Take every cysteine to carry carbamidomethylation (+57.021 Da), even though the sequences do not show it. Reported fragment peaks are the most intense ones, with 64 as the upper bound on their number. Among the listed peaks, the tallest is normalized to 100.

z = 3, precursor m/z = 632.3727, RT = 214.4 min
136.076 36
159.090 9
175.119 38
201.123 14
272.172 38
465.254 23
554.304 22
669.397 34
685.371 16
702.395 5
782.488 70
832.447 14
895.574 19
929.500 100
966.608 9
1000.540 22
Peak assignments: y1 +R = 175.119, y6 = 832.447, y7 +P = 929.500, y7²⁺ = 465.254, y8 +A = 1000.540, b8 = 782.488, b9 +I = 895.574, b10 +A = 966.608, imm(W) = 159.090
Candidate: IRLGAGTIIAPFWNPIR
Posterior probability: 65%
Could also be: IRLGAGTLIAPFWNPIR (25%)
Measured neutral mass: 1894.096 Da

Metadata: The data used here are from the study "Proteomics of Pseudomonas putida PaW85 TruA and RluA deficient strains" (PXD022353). Species of origin: Pseudomonas putida KT2440. Cells grown in M9 glucose + casamino acids to mid-log (OD580 ~1.0); whole-cell proteome trypsin digested; label-free LC-MS/MS on Agilent 1200 nanoLC with LTQ Orbitrap XL; MaxQuant/Perseus quantification. Experimental condition: strain: PaW85 (KT2440 isogenic); material: whole cells; genotype: wild type; medium: M9 glucose + casamino acids; time: mid-log phase. Protein cleavage by trypsin. These spectra were measured on LTQ Orbitrap XL.